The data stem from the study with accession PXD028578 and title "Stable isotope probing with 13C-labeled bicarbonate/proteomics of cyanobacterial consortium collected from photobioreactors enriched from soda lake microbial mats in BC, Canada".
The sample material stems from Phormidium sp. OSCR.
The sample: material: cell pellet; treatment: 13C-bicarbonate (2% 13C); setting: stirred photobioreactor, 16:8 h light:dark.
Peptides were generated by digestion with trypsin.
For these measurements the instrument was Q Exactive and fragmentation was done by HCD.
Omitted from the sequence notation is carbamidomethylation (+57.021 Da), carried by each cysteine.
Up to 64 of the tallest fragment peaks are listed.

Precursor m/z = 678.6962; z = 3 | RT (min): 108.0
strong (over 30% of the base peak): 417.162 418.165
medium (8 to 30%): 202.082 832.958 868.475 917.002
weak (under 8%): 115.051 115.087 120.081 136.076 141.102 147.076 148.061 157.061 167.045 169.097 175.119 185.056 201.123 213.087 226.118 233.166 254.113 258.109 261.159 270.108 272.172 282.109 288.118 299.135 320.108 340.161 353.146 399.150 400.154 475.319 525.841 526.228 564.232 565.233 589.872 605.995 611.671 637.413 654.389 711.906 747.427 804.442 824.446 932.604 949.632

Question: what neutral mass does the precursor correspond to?
2033.067 Da, where the mass equals 3 times (m/z − 1.00728).

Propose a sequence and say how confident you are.
1. SNPAGNADEQTPVVLIRPR (0.99)

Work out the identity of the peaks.
y15^2 (832.96); y17^2 (917.00); y16^2 (868.48); b2 (202.08); y17^3 (611.67); y11^2 (654.39); y12^2 (711.91); y13^2 (747.43); y10^2 (589.87); PAG internal (226.12); y1 (175.12); y14^2 (804.44); b2-17 (185.06); y8^2 (475.32); b4-17 (353.15); b3-17 (282.11); y8 (949.63); y2 (272.17); y8-17 (932.60); NPAG internal (340.16); y9^2 (525.84); y15-17^2 (824.45); b3 (299.14); PAGNAD internal (526.23); y5-17 (637.41)